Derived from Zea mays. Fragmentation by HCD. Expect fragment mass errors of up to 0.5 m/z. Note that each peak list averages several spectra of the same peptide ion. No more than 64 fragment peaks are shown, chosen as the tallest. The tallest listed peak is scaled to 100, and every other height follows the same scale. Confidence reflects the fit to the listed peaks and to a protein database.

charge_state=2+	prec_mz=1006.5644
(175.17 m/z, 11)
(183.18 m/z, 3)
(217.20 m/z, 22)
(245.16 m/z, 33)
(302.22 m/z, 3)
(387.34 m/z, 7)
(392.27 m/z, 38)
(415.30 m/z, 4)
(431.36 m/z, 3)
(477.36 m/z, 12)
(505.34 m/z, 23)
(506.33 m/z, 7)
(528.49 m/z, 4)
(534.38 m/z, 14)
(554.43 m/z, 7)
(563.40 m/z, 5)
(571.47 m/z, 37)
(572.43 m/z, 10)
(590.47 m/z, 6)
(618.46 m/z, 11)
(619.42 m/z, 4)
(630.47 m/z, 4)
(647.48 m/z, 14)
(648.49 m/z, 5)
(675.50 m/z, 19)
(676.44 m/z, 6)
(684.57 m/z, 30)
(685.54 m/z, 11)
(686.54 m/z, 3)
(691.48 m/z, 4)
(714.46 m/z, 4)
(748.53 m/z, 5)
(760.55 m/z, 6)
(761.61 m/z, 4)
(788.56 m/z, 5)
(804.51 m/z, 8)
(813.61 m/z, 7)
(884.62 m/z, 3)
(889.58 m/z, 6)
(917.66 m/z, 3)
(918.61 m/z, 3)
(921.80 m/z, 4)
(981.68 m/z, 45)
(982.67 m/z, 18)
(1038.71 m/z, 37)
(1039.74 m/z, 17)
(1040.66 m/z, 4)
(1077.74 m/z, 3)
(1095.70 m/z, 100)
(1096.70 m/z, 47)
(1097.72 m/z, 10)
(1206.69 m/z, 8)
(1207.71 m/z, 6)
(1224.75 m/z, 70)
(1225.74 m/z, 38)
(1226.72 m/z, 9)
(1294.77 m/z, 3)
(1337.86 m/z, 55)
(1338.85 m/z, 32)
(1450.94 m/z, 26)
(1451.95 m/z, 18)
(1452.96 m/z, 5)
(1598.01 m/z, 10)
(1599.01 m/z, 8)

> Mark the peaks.
175.17 y1 | 571.47 y5 | 684.57 y6 | 813.61 y7 | 884.62 y8 | 981.68 y9 | 1038.71 y10 | 1095.70 y11 | 1224.75 y12 | 1337.86 y13 | 1450.94 y14 | 1598.01 y15 | 921.80 y17^2 | 415.30 b4 | 675.50 b6 | 788.56 b7 | 917.66 b8 | 554.43 y5-17 | 1077.74 y11-18 | 1206.69 y12-18 | 534.38 a5 | 647.48 a6 | 760.55 a7 | 889.58 a8 | 572.43 y5 isotope | 676.44 b6 isotope | 685.54 y6 isotope | 982.67 y9 isotope | 1039.74 y10 isotope | 1096.70 y11 isotope | 1225.74 y12 isotope | 1338.85 y13 isotope | 1451.95 y14 isotope | 1599.01 y15 isotope

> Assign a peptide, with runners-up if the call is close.
GLPFFLLEGGPAELPSLVR
Conf.: very strong

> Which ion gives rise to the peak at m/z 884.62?
That's y8 at m/z 884.62, in other words the last 8 residues (AELPSLVR), charge 1+.